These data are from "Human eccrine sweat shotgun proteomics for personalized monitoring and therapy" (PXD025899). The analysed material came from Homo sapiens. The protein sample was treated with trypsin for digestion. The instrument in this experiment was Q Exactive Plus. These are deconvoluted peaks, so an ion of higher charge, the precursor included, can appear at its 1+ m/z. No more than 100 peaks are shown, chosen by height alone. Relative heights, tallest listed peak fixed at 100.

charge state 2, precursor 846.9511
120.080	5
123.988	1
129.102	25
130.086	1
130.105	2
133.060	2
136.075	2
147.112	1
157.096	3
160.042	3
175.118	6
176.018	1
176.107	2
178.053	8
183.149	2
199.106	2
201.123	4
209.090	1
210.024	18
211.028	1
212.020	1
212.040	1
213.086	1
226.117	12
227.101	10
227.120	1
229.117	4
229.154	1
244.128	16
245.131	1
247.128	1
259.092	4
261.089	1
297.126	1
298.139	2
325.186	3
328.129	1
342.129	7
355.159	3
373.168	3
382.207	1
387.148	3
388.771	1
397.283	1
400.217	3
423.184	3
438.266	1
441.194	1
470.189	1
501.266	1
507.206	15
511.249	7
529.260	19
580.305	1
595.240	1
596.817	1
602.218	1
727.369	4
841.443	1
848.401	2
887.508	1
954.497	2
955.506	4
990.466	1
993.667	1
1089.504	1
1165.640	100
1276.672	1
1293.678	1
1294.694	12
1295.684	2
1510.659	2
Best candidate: GVDKEPLNLFYIER, firm, 99%
Elemental formula: C78H121N19O23
Cleavages seen: 7 of 13
Protein's organism: Homo sapiens
Observed mass: 1691.888 Da
Stretches of unproven order: G1-V2, D3-K4, P6-L7, N8-L9, Y11-E13
Ions assigned: y1+ (175.118) | y4+ (580.305) | y5+ (727.369) | y7+ (954.497) | y10+ (1293.678) | b2+ (157.096) | b4+ (400.217) | b5+ (529.260) | b4-H2O+ (382.207) | b5-H2O+ (511.249) | a2+ (129.102) | a3+ (244.128) | a5+ (501.266) | int PLN (325.186) | int DKE-H2O (355.159) | int DKE (373.168) | int PLNL (438.266) | immonium F (120.080) | immonium Y (136.075) | a2+ iso1 (130.105) | a3+ iso1 (245.131)